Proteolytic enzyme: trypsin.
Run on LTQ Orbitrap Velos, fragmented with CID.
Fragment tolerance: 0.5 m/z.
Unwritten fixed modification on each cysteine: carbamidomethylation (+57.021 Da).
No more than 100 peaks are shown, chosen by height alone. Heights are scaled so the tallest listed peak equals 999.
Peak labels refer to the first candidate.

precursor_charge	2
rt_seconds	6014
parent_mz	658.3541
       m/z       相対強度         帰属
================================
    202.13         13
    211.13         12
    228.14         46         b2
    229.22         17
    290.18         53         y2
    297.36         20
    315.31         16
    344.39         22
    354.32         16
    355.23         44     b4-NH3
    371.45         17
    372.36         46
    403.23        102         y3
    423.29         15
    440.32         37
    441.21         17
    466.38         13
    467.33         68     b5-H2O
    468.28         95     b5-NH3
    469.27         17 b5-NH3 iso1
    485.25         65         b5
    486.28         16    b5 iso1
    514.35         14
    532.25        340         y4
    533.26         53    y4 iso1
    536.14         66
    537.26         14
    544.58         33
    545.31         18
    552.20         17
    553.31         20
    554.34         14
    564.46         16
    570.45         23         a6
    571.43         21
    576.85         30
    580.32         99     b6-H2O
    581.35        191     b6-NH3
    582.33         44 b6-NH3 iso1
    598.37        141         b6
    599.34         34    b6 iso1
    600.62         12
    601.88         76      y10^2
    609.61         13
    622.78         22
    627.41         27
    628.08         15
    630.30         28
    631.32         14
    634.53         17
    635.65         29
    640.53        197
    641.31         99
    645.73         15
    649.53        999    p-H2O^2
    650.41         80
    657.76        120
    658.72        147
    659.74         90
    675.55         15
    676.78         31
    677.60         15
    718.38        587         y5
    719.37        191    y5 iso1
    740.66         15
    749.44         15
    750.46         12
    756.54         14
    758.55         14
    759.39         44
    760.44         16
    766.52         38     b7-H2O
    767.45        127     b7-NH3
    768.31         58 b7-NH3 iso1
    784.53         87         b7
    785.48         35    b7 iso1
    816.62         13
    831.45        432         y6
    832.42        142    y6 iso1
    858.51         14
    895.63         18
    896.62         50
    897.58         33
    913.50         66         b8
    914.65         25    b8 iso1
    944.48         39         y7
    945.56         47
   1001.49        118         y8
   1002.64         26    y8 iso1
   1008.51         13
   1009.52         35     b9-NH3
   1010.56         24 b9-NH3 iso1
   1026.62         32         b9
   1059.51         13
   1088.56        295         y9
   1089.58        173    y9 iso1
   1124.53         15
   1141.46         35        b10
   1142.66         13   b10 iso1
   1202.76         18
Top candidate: LNSGLLWELDR - almost certain, 99%
Modified residues: none
Chemical formula: C59H94N16O18
Error: +0.3 ppm
Neutral mass: 1314.694 Da
Residues whose order the peaks leave open: none